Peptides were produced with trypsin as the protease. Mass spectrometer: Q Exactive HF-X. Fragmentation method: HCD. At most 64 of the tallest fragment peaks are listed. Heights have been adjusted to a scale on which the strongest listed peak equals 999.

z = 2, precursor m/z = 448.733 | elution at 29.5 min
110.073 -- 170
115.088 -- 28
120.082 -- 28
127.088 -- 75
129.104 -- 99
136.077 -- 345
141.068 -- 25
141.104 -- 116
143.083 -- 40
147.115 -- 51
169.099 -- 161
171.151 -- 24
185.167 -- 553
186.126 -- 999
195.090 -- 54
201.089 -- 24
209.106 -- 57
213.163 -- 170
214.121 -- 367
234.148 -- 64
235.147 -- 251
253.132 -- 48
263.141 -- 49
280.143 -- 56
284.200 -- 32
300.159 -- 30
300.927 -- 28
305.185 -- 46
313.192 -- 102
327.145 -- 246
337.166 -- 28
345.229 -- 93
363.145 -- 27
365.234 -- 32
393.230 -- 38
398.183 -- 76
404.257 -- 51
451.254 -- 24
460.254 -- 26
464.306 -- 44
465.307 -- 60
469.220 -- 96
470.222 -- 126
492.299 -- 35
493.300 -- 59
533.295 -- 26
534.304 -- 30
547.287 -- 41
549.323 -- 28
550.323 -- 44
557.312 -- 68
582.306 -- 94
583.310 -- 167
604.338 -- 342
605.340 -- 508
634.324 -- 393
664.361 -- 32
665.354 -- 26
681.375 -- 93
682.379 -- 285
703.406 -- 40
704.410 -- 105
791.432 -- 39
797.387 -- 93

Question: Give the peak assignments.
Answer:
634.32,y6
136.08,Y immonium
235.15,a2
797.39,y7
345.23,y3
263.14,b2
547.29,y5
460.25,y4

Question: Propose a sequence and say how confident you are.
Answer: VYSSDLGR
Estimated probability: 99%

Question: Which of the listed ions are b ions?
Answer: b2.

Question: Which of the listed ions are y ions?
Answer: y3, y4, y5, y6 and y7.

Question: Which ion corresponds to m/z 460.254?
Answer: It is y4 at m/z 460.254: the last 4 residues (DLGR), charge 1+.